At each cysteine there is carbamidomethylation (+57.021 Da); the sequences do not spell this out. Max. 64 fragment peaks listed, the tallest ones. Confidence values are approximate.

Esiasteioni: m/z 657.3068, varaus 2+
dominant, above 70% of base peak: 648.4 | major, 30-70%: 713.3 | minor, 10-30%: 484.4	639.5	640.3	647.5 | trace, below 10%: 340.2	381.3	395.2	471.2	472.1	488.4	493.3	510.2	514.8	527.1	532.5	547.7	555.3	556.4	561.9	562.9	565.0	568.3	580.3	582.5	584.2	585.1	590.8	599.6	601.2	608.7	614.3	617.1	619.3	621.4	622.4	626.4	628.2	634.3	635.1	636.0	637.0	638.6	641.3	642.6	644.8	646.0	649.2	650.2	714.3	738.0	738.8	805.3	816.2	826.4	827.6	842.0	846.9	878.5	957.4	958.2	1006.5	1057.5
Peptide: QEVMLGYSDSGK, 45%; or QEVMIGYSDSGK, 45%
Leucine and isoleucine cannot be told apart here.
Neutral mass: 1312.599 Da
Peaks accounted for under the best match: 340.2 -> b(3)-17, 471.2 -> b(4)-17, 472.1 -> b(4)-17 13C, 493.3 -> y(5), 584.2 -> b(5)-17, 585.1 -> b(5)-17 13C, 601.2 -> b(5), 648.4 -> precursor-18(2+), 713.3 -> y(7), 714.3 -> y(7) 13C, 826.4 -> y(8), 827.6 -> y(8) 13C, 957.4 -> y(9), 958.2 -> y(9) 13C, 1006.5 -> b(9)-17

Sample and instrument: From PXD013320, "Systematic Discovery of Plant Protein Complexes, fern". The sample under study is from Ceratopteris richardii. The sample: run type: fraction series; material: frond extract; extract: native extract, size exclusion chromatography. Proteins were subjected to digestion with trypsin. The spectra were recorded on Orbitrap Fusion. Expect fragment mass errors of up to 0.5 m/z.